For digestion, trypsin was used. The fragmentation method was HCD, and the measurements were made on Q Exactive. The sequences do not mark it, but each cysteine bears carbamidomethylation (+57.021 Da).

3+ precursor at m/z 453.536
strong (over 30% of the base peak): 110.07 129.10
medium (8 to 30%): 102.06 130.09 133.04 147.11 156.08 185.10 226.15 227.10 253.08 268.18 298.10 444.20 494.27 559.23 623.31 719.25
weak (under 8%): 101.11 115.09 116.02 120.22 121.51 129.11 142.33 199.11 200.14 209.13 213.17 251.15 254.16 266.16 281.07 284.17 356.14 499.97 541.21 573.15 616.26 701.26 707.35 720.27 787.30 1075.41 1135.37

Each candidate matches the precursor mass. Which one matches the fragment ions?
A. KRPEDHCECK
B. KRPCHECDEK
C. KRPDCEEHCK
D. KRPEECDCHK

Option D: KRPEECDCHK. b and y ions matched in the spectrum: 1 for A, 1 for B, 2 for C and 6 for D.

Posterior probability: 99%
Peaks accounted for: 147.11: y1 | 284.17: y2 | 444.20: y3 | 559.23: y4 | 719.25: y5 | 1075.41: b8 | 129.10: y1-18 | 130.09: y1-17 | 266.16: y2-18 | 541.21: y4-18 | 268.18: b2-17 | 494.27: b4-17 | 623.31: b5-17 | 101.11: a1 | 356.14: internal PEE | 573.15: internal CDCH | 102.06: Imm-E | 110.07: Imm-H | 129.11: Imm-R | 133.04: Imm-C(cam)